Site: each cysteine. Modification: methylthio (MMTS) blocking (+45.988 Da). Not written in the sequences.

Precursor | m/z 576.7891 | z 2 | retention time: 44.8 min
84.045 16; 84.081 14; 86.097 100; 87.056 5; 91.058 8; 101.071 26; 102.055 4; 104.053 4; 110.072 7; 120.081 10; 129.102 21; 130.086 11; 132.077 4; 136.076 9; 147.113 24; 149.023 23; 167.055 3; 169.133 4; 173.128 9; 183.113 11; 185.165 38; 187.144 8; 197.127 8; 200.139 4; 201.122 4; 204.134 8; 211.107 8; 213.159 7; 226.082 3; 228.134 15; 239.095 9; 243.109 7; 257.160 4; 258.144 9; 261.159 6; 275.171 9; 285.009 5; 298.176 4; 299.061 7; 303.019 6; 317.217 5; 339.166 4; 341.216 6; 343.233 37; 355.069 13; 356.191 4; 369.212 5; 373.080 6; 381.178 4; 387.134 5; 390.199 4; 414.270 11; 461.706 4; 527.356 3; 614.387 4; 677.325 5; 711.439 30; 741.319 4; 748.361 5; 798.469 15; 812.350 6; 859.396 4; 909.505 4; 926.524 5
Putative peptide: VIQAGM[Oxidation]FDQK (98%)
PTMs: oxidation on M6; Monoisotopic mass: 1151.5645 Da; Precursor mass error: -0.7 ppm; Share of listed intensity explained: 48%; Cleavages seen: 6 of 9; Neutral mass: 1151.564 Da; Order not fixed by the main ion series: V1-I2, G5-F7
Matched peaks: 84.045 Imm-Q-NH3, 84.081 Imm-K-NH3, 86.097 Imm-L/I, 101.071 Imm-Q, 104.053 Imm-M, 120.081 Imm-F, 129.102 y1-H2O, 130.086 y1-NH3, 147.113 y1, 185.165 a2, 213.159 b2, 257.160 y2-H2O, 258.144 y2-NH3, 275.171 y2, 341.216 b3, 390.199 y3, 461.706 y8-H2O 2+, 677.325 y6-CH4SO, 741.319 y6, 748.361 y7-CH4SO, 812.350 y7

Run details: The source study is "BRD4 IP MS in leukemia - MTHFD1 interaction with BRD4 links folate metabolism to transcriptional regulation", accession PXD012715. The sample was taken from Homo sapiens. Nuclear extracts immunopurified with anti-BRD4 or IgG resin; on-bead Lys-C/glycine protease digest, reduction, alkylation, trypsin digestion; nanoLC (UltiMate 3000 RSLC) Q Exactive, data-dependent top-12 HCD. Sample details: material: nuclear extract of leukemia cells; extract: BRD4 immunopurification, on-bead digest. The protease here was trypsin. MS/MS on Q Exactive, fragmentation by HCD.